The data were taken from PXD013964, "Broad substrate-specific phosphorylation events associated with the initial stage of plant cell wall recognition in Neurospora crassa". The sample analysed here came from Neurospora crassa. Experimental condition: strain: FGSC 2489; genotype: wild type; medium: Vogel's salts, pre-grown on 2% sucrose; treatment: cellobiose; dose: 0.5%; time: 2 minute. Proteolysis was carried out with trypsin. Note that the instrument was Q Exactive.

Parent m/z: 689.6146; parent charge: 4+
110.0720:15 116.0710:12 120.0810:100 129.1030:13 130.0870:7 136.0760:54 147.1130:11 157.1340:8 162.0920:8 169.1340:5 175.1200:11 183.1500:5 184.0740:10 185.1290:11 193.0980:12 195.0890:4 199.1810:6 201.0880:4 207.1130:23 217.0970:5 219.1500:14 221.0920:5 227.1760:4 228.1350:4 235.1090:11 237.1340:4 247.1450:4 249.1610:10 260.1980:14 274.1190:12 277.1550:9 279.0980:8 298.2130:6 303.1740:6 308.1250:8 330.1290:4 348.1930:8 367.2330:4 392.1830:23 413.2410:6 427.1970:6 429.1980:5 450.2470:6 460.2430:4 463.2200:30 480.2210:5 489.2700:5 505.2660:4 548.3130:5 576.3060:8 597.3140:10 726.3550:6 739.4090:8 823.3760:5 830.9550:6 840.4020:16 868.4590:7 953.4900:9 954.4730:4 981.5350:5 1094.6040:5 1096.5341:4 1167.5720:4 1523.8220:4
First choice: FSGYLAEEVVHGTVTALLEHINDLK
Match confidence: high, 90%
Mods: none | Cleavages seen: 10 of 24 | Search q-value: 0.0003 | Protein: Thioredoxin (NCU03714, Q1K7Y6) | Protein's organism: Neurospora crassa | Precursor neutral mass: 2754.429 Da
Fragment ions: imm. H 110.07, imm. F 120.08, y1-18 129.10, y1-17 130.09, imm. Y 136.08, y1 147.11, internal LA-28 157.13, internal LA 185.13, internal GY-28 193.10, internal HG 195.09, internal LL-28 199.18, internal AE 201.09, a2 207.11, b2-18 217.10, internal GY 221.09, internal LL 227.18, internal IN 228.14, b2 235.11, internal VH 237.13, y6^3 247.15, internal YL-28 249.16, y2 260.20, b3-18 274.12, internal YL 277.16, internal ALL 298.21, internal SGY 308.13, internal AEE 330.13, internal YLA 348.19, internal AEEV 429.20, internal HIND 480.22, y4 489.27, y6 739.41, y15^2 830.96, y7 868.46, y8 981.54, y9 1094.60, y14 1523.82